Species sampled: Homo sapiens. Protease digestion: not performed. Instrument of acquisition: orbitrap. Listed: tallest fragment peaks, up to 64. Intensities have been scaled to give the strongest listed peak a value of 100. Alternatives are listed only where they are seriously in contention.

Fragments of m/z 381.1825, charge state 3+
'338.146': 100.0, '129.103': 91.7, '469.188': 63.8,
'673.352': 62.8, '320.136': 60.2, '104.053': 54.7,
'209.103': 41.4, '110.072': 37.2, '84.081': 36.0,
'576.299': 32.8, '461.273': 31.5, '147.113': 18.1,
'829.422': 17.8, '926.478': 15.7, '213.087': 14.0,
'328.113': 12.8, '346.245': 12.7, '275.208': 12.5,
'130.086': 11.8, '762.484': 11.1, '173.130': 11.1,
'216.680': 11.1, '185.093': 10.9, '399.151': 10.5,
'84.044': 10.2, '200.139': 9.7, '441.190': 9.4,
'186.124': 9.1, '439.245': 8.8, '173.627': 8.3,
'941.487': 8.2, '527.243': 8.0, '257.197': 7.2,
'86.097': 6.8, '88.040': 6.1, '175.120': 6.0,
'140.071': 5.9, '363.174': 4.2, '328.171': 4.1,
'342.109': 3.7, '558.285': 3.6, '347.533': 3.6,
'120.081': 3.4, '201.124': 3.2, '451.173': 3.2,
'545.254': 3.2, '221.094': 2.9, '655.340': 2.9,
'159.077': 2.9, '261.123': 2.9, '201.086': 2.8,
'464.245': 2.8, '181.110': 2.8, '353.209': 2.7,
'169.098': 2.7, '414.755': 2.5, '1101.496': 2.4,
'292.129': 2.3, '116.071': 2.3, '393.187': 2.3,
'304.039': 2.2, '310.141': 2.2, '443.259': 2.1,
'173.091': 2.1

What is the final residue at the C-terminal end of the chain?
Lysine (K).

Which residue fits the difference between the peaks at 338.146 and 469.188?
Subtraction gives 131.042, which matches the residue mass of methionine (M) (131.040).

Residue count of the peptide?
Residue count: 10.

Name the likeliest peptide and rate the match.
#1 HAEMPDDAKK [firm]

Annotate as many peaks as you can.
84.04 (E-H2O immonium), 84.08 (K-NH3 immonium), 88.04 (D immonium), 104.05 (M immonium), 110.07 (H immonium), 129.10 (y_1-H2O), 130.09 (y_1-NH3), 147.11 (y_1), 173.09 (int AE-CO), 173.63 (y_3 2+), 181.11 (a_2), 185.09 (int PD-CO), 200.14 (int AK), 201.09 (int AE), 209.10 (b_2), 213.09 (int PD), 257.20 (y_2-H2O), 275.21 (y_2), 320.14 (b_3-H2O), 328.11 (int PDD), 328.17 (y_6-H2O 2+), 338.15 (b_3), 346.25 (y_3), 399.15 (int PDDA), 441.19 (a_4), 443.26 (y_4-H2O), 451.17 (b_4-H2O), 461.27 (y_4), 469.19 (b_4), 527.24 (int PDDAK), 558.29 (y_5-H2O), 576.30 (y_5), 655.34 (y_6-H2O), 673.35 (y_6)